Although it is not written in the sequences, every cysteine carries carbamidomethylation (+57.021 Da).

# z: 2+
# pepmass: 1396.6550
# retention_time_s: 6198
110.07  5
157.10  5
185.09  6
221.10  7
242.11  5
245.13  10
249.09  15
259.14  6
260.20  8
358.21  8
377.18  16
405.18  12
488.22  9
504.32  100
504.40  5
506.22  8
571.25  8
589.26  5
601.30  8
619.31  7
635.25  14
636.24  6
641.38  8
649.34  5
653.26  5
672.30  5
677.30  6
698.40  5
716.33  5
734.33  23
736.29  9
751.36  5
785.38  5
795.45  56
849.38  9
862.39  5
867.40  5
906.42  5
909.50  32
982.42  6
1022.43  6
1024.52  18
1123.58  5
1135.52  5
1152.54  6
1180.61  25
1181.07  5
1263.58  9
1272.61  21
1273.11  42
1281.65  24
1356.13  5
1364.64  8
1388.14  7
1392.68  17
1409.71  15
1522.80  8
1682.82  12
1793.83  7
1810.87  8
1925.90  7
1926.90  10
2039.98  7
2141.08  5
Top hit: M[Oxidation]TPSGYTLDQCIQTGVDNPGHPFIK
Probability correct: 0.99
Elemental formula: C121H186N32O40S2
Monoisotopic mass: 2791.2946 Da
Matched intensity: 77%
Bond coverage: 17 of 24
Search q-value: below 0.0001
Taxon: Mus musculus
Measured neutral mass: 2791.295 Da
Order taken from the database: M1-T2, P3-Y6, T7-L8, P22-F23, I24-K25
Peaks accounted for:
- 110.07: immonium H
- 157.10: int GV
- 185.09: b2-CH4SO
- 221.10: a2
- 242.11: int PSG
- 245.13: int PF
- 249.09: b2
- 260.20: y2
- 358.21: int PFI
- 405.18: int PSGY
- 504.32: y4
- 506.22: int PSGYT
- 589.26: b6-CH4SO
- 619.31: int PSGYTL
- 635.25: b6-H2O
- 641.38: y5
- 653.26: b6
- 698.40: y6
- 736.29: b7-H2O
- 795.45: y7
- 849.38: b8-H2O
- 867.40: b8
- 909.50: y8
- 982.42: b9
- 1024.52: y9
- 1123.58: y10
- 1180.61: y11
- 1272.61: y23 2+
- 1273.11: y23 2+ isotope
- 1281.65: y12
- 1388.14: parent-NH3 2+
- 1392.68: y13-NH3
- 1409.71: y13
- 1522.80: y14
- 1682.82: y15
- 1793.83: y16-NH3
- 1810.87: y16
- 1925.90: y17
- 1926.90: y17 isotope

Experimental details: The sample derives from Mus musculus. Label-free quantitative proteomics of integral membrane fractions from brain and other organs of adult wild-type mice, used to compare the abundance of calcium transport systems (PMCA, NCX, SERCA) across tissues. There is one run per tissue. Sample conditions: genotype: wild type; material: heart; extract: integral membrane fraction (carbonate-extracted); time: adult. The digesting enzyme was trypsin.